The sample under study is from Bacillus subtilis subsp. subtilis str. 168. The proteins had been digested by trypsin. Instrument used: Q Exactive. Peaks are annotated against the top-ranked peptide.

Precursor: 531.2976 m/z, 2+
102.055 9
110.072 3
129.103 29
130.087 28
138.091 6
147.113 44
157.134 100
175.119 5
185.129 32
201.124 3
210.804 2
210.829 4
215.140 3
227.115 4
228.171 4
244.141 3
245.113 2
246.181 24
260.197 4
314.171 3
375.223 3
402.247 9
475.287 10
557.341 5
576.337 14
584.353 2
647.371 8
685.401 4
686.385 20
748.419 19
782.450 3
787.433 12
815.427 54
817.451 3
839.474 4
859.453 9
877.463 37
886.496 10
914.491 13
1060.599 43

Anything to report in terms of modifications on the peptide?
No.

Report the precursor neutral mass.
1060.581 Da, the result of (m/z minus 1.00728) times 2.

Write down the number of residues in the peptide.
10 residues.

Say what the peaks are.
- y1 +K, 147.113
- y2 +I, 260.197
- y4 +SQ, 475.287
- y5 +T, 576.337
- y6 +A, 647.371
- y7 +T, 748.419
- y8 +E, 877.463
- b2 +AI, 185.129
- b3 +E, 314.171
- y1-H2O, 129.103
- y1-NH3, 130.087
- y8-H2O, 859.453
- a2, 157.134
- imm E, 102.055

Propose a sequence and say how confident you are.
AIETATSQIK (99%)

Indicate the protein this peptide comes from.
Isochorismate synthase MenF (menF, P23973), residues 211 to 220.

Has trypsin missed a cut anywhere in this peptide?
Zero missed sites.

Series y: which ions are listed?
y1, y2, y4, y5, y6, y7 and y8.

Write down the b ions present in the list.
b2 and b3.